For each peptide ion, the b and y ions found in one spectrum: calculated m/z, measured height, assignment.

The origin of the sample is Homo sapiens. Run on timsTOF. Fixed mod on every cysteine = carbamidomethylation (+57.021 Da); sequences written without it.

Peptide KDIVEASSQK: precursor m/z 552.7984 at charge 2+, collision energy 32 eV
244.129  650 <b2>
357.213  605 <b3>
362.203  1000 <y3>
449.235  554 <y4>
456.282  535 <b4>
520.273  618 <y5>
585.324  382 <b5>
649.315  713 <y6>
743.393  70 <b7>
748.384  395 <y7>
830.425  287 <b8>
861.468  388 <y8>
958.484  363 <b9>
976.495  573 <y9>

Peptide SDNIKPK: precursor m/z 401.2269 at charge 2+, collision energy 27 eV
244.166  803 <y2>
317.109  418 <b3>
372.261  475 <y3>
430.193  328 <b4>
485.345  574 <y4>
599.388  623 <y5>
655.341  1000 <b6>
714.414  164 <y6>

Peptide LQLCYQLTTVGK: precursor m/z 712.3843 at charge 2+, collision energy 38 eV
242.150  717 <b2>
303.203  476 <y3>
355.234  663 <b3>
404.250  444 <y4>
505.298  786 <y5>
515.265  160 <b4>
618.382  893 <y6>
678.328  289 <b5>
746.441  401 <y7>
806.387  267 <b6>
909.504  455 <y8>
919.471  824 <b7>
1069.535  1000 <y9>
1182.619  487 <y10>
1310.677  348 <y11>